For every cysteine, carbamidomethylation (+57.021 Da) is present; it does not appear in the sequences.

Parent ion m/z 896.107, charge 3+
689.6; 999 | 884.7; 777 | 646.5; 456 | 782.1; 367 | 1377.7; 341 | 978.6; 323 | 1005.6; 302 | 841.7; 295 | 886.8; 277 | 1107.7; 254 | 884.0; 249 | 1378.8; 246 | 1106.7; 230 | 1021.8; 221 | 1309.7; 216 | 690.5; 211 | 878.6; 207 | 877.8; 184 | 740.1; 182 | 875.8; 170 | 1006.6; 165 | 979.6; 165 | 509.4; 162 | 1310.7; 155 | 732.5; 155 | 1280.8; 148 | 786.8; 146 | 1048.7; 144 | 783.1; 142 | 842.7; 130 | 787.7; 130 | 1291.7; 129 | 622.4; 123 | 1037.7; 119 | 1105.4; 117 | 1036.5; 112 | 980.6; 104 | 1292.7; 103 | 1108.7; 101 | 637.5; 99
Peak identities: y6 = 646.5; y12 2+ = 689.6; y13 2+ = 740.1; b15 2+ = 841.7; y9 = 1005.6; y9 isotope = 1006.6; b9 = 1036.5; y19-H2O 2+ = 1037.7; b10 = 1107.7; b10 isotope = 1108.7; y11 = 1280.8; b12-H2O = 1291.7; b12-H2O isotope = 1292.7; b12 = 1309.7; b12 isotope = 1310.7; y12 = 1377.7; y12 isotope = 1378.8
Interpretation: [Carbamyl]-GHNGWVTQIATTPQFPDM[Oxidation]ILSASR, long shot
Measured neutral mass: 2685.299 Da

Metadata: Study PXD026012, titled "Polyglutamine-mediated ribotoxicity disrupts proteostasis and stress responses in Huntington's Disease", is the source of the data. The study's record names Homo sapiens and Mus musculus. Digest: trypsin. The fragment scans are low resolution (about ±0.5 m/z).